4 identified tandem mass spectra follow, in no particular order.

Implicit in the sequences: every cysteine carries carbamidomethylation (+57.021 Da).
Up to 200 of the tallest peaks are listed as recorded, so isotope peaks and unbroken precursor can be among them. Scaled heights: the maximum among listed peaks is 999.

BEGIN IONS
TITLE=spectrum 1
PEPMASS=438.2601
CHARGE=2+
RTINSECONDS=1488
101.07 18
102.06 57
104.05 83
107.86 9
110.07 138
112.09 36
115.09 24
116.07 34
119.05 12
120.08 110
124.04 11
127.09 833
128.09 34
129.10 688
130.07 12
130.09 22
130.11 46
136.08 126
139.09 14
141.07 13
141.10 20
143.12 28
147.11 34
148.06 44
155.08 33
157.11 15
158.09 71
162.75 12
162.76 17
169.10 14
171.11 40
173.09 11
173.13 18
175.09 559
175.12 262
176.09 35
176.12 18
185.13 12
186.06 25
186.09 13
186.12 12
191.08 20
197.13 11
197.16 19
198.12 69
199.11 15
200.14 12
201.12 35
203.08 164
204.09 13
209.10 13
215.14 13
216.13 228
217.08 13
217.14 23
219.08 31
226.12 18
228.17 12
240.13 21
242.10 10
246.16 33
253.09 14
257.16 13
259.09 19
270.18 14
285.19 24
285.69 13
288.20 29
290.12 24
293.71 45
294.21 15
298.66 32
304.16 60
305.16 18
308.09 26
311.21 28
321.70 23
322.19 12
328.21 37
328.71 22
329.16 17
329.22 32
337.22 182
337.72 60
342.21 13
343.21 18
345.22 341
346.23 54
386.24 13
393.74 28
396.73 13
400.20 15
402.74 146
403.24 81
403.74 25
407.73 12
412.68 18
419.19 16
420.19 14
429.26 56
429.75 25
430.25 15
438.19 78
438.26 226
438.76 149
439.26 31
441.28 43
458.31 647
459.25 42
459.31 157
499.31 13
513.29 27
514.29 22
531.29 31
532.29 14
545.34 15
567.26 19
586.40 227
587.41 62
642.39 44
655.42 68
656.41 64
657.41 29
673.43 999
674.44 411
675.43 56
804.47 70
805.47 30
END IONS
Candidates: {"AMSKLGLR": "99%"}
Ions assigned: M immonium at 104.05; R-NH3 immonium at 112.09; LG-CO internal at 143.12; y1-H2O at 157.11; y1-NH3 at 158.09; LG internal at 171.11; a2 at 175.09; y1 at 175.12; a2 13C at 176.09; y1 13C at 176.12; MS-CO internal at 191.08; SK-H2O internal at 198.12; b2 at 203.08; b2 13C at 204.09; SK internal at 216.13; SK internal 13C at 217.14; MS internal at 219.08; y5-NH3²⁺ at 285.19; y5-NH3²⁺ 13C at 285.69; y2 at 288.20; b3 at 290.12; y5²⁺ at 293.71; y5²⁺ 13C at 294.21; SKL-H2O internal at 311.21; y6-H2O²⁺ at 328.21; y6-H2O²⁺ 13C at 328.71; SKL internal at 329.22; y6²⁺ at 337.22; y6²⁺ 13C at 337.72; y3 at 345.22; y3 13C at 346.23; SKLG internal at 386.24; y7-H2O²⁺ at 393.74; b4-H2O at 400.20; y7²⁺ at 402.74; y7²⁺ 13C at 403.24; y7²⁺ 13C2 at 403.74; prec-H2O²⁺ at 429.26; prec²⁺ at 438.26; prec²⁺ 13C at 438.76; y4-NH3 at 441.28; y4 at 458.31; y4 13C at 459.31; b5 at 531.29; b5 13C at 532.29; y5 at 586.40; y5 13C at 587.41; y6-H2O at 655.42; y6 at 673.43; y6 13C at 674.44; y6 13C2 at 675.43; y7 at 804.47; y7 13C at 805.47

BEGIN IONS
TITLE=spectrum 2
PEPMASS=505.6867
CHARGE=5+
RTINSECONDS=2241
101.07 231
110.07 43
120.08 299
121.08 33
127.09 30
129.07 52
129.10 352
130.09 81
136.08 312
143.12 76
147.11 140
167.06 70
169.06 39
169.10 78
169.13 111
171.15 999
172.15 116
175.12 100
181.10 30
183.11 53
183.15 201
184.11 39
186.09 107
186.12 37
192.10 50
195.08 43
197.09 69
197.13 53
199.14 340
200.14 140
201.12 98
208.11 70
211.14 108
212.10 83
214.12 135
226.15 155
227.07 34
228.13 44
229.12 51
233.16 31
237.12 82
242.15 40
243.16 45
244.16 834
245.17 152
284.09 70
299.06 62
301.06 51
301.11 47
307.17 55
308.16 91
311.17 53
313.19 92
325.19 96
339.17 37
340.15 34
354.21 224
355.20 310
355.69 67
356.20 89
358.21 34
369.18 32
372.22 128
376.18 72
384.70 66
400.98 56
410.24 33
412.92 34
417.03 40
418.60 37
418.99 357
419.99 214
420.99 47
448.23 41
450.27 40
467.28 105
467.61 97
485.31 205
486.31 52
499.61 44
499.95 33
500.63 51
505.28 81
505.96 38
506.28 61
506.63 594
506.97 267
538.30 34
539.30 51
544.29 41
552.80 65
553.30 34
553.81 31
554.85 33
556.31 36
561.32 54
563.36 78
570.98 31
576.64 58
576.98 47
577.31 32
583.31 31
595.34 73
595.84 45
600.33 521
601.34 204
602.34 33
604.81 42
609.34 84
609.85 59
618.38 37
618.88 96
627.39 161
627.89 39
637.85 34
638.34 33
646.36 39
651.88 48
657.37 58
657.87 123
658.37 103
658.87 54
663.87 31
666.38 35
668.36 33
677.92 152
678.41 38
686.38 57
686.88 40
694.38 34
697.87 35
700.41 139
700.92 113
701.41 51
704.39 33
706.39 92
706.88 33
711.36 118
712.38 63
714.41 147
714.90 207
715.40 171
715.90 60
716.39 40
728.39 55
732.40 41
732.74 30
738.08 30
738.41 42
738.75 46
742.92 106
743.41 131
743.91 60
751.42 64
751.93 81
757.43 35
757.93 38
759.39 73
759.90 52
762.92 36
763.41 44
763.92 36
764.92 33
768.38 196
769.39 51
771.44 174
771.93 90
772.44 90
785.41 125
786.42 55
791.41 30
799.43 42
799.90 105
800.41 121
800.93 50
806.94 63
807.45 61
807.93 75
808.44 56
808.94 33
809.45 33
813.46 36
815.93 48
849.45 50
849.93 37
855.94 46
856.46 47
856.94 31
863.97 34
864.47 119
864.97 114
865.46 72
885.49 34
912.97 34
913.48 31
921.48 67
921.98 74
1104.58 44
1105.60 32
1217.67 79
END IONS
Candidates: {"VVNPLFEKRPKNFGIGQDIQPK": "90%"}
Ions assigned: Q immonium at 101.07; F immonium at 120.08; F immonium 13C at 121.08; y1-H2O at 129.10; y1-NH3 at 130.09; y1 at 147.11; a2 at 171.15; a2 13C at 172.15; b2 at 199.14; y2-H2O at 226.15; GIG internal at 228.13; y4²⁺ at 243.16; y2 at 244.16; y2 13C at 245.17; GQD internal at 301.11; VNP internal at 311.17; b3 at 313.19; NPL internal at 325.19; y3-H2O at 354.21; y3-NH3 at 355.20; y3-NH3 13C at 356.20; PLF internal at 358.21; y3 at 372.22; y7-NH3²⁺ at 384.70; b4 at 410.24; y4 at 485.31; y4 13C at 486.31; PKNFG internal at 544.29; y5 at 600.33; y5 13C at 601.34; y5 13C2 at 602.34; PKNFGI internal at 657.37; y12-H2O²⁺ at 663.87; y6-NH3 at 711.36; y6 at 728.39; y19³⁺ at 738.08; y19³⁺ 13C at 738.41; y19³⁺ 13C2 at 738.75; y7-NH3 at 768.38; y7-NH3 13C at 769.39; a7 at 771.44; a7 13C at 772.44; y7 at 785.41; b7 at 799.43

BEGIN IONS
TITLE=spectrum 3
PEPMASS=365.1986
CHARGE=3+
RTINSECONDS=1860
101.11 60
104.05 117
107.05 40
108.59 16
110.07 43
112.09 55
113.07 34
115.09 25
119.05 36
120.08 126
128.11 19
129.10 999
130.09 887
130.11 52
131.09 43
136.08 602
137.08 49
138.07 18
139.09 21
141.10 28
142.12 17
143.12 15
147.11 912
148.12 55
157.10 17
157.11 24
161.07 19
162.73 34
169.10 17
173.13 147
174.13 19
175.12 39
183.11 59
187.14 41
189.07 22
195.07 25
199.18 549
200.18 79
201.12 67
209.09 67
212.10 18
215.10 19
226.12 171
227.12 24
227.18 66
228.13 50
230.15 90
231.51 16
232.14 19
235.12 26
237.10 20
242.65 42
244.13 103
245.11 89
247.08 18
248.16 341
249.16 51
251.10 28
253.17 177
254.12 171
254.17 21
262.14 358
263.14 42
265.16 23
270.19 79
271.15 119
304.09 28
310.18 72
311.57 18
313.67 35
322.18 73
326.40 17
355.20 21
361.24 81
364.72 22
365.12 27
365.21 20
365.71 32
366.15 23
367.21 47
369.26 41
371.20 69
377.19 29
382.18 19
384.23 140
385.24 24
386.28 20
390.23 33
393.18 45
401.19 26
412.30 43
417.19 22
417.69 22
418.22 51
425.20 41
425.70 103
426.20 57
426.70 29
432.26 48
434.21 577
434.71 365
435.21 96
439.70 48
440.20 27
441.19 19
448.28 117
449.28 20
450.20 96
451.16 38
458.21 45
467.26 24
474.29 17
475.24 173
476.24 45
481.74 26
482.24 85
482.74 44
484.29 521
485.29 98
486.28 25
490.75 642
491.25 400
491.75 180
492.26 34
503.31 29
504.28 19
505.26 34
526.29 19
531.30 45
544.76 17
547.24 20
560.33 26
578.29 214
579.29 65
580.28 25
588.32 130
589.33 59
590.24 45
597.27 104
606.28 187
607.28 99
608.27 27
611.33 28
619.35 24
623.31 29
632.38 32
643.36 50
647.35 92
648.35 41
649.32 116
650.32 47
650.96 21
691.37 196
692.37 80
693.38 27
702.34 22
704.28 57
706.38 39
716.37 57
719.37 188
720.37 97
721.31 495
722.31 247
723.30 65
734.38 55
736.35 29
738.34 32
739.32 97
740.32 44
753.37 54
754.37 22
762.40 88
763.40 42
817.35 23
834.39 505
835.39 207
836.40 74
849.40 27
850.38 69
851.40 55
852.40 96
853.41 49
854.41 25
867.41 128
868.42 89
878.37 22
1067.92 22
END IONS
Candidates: {"LLNRFGMDK": "99%"}
Ions assigned: K immonium at 101.11; M immonium at 104.05; R-NH3 immonium at 112.09; F immonium at 120.08; y1-H2O at 129.10; y1-NH3 at 130.09; y1-H2O 13C at 130.11; y1-NH3 13C at 131.09; y1 at 147.11; y1 13C at 148.12; a2 at 199.18; a2 13C at 200.18; b2 at 227.18; y2-H2O at 244.13; y2-NH3 at 245.11; y2 at 262.14; y2 13C at 263.14; GMD internal at 304.09; y6²⁺ at 377.19; LNR internal at 384.23; LNR internal 13C at 385.24; y3 at 393.18; NRF internal at 418.22; y7-H2O²⁺ at 425.20; y7-NH3²⁺ at 425.70; y7-NH3²⁺ 13C at 426.20; y7-NH3²⁺ 13C2 at 426.70; y7²⁺ at 434.21; y7²⁺ 13C at 434.71; y7²⁺ 13C2 at 435.21; y4 at 450.20; NRFG internal at 475.24; NRFG internal 13C at 476.24; y8-H2O²⁺ at 481.74; y8-NH3²⁺ at 482.24; y8-NH3²⁺ 13C at 482.74; y8²⁺ at 490.75; y8²⁺ 13C at 491.25; y8²⁺ 13C2 at 491.75; y8²⁺ 13C3 at 492.26; LNRF internal at 531.30; y5 at 597.27; y6-NH3 at 736.35; y6 at 753.37; y6 13C at 754.37; y7-H2O at 849.40; y7-NH3 at 850.38; y7 at 867.41; y7 13C at 868.42

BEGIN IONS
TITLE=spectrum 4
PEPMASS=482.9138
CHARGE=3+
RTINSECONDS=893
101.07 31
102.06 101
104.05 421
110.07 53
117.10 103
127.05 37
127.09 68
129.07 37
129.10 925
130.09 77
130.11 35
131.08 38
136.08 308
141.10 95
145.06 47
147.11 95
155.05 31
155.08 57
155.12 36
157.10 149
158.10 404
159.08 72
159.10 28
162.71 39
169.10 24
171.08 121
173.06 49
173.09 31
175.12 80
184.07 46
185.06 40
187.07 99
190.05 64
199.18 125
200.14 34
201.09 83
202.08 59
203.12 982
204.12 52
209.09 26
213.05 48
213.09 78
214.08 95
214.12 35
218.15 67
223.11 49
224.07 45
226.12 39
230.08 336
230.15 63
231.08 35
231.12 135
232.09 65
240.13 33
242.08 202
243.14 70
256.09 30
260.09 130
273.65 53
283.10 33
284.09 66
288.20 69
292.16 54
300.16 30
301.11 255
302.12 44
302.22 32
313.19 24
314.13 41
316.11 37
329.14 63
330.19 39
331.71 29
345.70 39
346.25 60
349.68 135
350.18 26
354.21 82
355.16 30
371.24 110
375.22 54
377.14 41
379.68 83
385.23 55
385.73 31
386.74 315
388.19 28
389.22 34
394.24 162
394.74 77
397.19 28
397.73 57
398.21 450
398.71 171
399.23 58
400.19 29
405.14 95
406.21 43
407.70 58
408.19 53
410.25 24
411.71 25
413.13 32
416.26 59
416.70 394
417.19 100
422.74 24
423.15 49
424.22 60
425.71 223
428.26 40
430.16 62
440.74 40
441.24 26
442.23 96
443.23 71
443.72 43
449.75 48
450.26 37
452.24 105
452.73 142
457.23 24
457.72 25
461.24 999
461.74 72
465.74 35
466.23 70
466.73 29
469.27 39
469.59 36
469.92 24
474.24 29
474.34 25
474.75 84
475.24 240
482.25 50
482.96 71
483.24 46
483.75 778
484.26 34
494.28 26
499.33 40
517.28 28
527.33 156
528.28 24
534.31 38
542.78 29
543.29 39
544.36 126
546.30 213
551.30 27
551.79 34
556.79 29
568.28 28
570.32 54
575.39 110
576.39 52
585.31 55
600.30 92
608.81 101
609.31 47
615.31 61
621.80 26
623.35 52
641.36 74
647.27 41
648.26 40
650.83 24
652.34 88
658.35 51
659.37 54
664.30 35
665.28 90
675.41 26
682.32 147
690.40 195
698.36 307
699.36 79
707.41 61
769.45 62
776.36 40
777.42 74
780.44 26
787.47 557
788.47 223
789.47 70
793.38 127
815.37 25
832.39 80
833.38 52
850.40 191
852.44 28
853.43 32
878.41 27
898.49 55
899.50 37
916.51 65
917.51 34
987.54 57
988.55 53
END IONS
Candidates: {"MVNDAEPDTKKAK": "99%"}
Ions assigned: E immonium at 102.06; M immonium at 104.05; y1-H2O at 129.10; y1-NH3 at 130.09; y1-H2O 13C at 130.11; y1 at 147.11; y2-H2O at 200.14; a2 at 203.12; a2 13C at 204.12; y2 at 218.15; b2 at 231.12; y5²⁺ at 288.20; NDA internal at 301.11; NDA internal 13C at 302.12; PDT internal at 314.13; DAE internal at 316.11; VND internal at 329.14; y3 at 346.25; y7-H2O²⁺ at 385.23; y7-H2O²⁺ 13C at 385.73; y7²⁺ at 394.24; y7²⁺ 13C at 394.74; y11³⁺ at 406.21; NDAE internal at 430.16; PDTK internal at 442.23; y8-H2O²⁺ at 449.75; y8-H2O²⁺ 13C at 450.26; y4 at 474.34; y9²⁺ at 494.28; y10-H2O²⁺ at 542.78; y10-H2O²⁺ 13C at 543.29; y10²⁺ at 551.79; PDTKK internal at 570.32; y5 at 575.39; y5 13C at 576.39; y11-NH3²⁺ at 600.30; y11²⁺ at 608.81; y11²⁺ 13C at 609.31; PDTKKA internal at 641.36; y12²⁺ at 658.35; y7-H2O at 769.45; y7 at 787.47; y7 13C at 788.47; y7 13C2 at 789.47; y8-H2O at 898.49; y8-H2O 13C at 899.50; y8 at 916.51; y8 13C at 917.51; y9 at 987.54; y9 13C at 988.55

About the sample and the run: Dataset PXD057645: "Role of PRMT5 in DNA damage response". This sample is of Homo sapiens origin. The sample was digested using trypsin. MS/MS on Orbitrap Exploris 240, fragmentation by HCD.